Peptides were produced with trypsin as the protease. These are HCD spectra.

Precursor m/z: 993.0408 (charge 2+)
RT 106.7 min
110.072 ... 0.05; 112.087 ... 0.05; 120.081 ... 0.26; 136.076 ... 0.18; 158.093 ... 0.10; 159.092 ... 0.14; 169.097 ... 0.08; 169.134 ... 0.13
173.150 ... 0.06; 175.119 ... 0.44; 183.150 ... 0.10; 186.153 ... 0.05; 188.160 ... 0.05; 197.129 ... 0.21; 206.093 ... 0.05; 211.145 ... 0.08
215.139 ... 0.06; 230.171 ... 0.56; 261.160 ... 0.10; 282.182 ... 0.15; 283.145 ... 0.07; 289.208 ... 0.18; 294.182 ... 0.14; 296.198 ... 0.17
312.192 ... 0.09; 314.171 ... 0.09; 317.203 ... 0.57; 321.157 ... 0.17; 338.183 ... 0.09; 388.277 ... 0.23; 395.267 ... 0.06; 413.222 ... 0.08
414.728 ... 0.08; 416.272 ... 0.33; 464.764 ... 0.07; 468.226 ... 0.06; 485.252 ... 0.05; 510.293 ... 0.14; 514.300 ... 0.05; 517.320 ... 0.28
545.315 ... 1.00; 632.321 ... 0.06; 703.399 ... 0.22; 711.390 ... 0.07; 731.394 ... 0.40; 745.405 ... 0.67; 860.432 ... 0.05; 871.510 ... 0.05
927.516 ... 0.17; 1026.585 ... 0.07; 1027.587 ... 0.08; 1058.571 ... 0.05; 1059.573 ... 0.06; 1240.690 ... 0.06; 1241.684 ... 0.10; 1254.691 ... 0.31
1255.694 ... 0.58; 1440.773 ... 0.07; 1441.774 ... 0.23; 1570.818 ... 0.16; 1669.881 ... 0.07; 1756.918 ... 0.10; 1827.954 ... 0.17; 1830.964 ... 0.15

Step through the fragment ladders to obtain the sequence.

The precursor's neutral mass is 1984.067 Da, given m/z 993.0408 and charge 2+.

The y ladder begins at 19.018 (water plus a proton) and is read from the C-terminus:
y1 175.119: +156.101 = R
y2 338.183: +163.064 = Y
y3 485.252: +147.069 = F
y4 632.321: +147.069 = F
y5 745.405: +113.084 = L/I
y6 860.432: +115.027 = D
y8 1058.571: +198.139 = possibly V + V
y10 1254.691: +196.120 = a gap that may be P + V (this step gives no order)
y11 1440.773: +186.082 = W
The last y ion falls 544.30 short of MH+, which corresponds to a gap that may be E + W, after taking off the terminal +229.16 (this step gives no order)

b-ion ladder, read starting at the N-terminus, from a single proton (1.007):
b1 317.203: +316.196 = S with the terminal +229.16
b2 416.272: +99.069 = V
b3 545.315: +129.043 = E
b4 731.394: +186.079 = W
b6 927.516: +196.122 = a gap that may be P + V (this step gives no order)
b7 1026.585: +99.069 = V
b9 1240.690: +214.105 = a gap that may be D + V (this step gives no order)

Across the two ladders, b 1026.585 to the complement of y 860.432: 99.06 = V

These steps get as far as (+229.16)-SVEW[196.122]VVDLFFYR, leaving the gaps open. Any L could be I.

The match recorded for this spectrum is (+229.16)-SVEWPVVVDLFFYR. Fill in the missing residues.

PV weighs 196.121, for the gap of 196.122.
Total: 1984.066 Da calculated, 1984.067 Da from the precursor.

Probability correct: 99%
Peak identities: 112.087 (immonium R-NH3), 120.081 (immonium F), 136.076 (immonium Y), 158.093 (y1-NH3), 159.092 (immonium W), 169.134 (internal PV-CO), 175.119 (y1), 197.129 (internal PV), 230.171 (tag ion), 261.160 (internal LF), 289.208 (a1), 296.198 (internal PVV), 314.171 (internal VVD), 317.203 (b1), 321.157 (y2-NH3), 338.183 (y2), 388.277 (a2), 395.267 (internal PVVV), 416.272 (b2), 468.226 (y3-NH3), 485.252 (y3), 510.293 (internal PVVVD), 517.320 (a3), 545.315 (b3), 632.321 (y4), 703.399 (a4), 731.394 (b4), 745.405 (y5), 860.432 (y6), 927.516 (b6), 1026.585 (b7), 1027.587 (b7 iso1), 1058.571 (y8), 1059.573 (y8 iso1), 1240.690 (b9), 1254.691 (y10), 1440.773 (y11)